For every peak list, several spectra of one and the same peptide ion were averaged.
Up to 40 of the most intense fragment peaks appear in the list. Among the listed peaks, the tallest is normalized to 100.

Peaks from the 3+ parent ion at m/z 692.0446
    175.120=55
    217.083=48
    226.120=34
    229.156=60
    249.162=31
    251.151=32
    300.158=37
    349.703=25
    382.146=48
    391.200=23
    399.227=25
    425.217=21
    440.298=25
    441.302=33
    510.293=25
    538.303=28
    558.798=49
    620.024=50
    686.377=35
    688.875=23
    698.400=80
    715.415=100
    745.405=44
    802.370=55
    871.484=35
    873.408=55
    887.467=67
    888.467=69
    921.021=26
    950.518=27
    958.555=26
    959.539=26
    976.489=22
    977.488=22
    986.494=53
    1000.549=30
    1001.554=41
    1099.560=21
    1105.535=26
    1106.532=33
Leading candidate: SEVLRPYRDLFPQIGQR [0.90]
PTMs: none | Intensity explained: 37% | Cleavages seen: 6 of 16 | Order not fixed by the main ion series: S1-E2, V3-R5, P6-R8, L10-F11, P12-Q16
Peaks accounted for:
| m/z | ion |
|---|---|
| 175.120 | y1 |
| 217.083 | b2 |
| 349.703 | y6 2+ |
| 558.798 | b9 2+ |
| 620.024 | y15 3+ |
| 686.377 | prec-NH3 3+ |
| 688.875 | b11 2+ |
| 698.400 | y6 |
| 745.405 | y12 2+ |
| 871.484 | y14-NH3 2+ |
| 921.021 | y15-NH3 2+ |
| 950.518 | b16 2+ |
| 958.555 | y8 |
| 1001.554 | b8 |
| 1099.560 | b9-NH3 |

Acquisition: Sample organism: Escherichia coli. Fragmentation | HCD.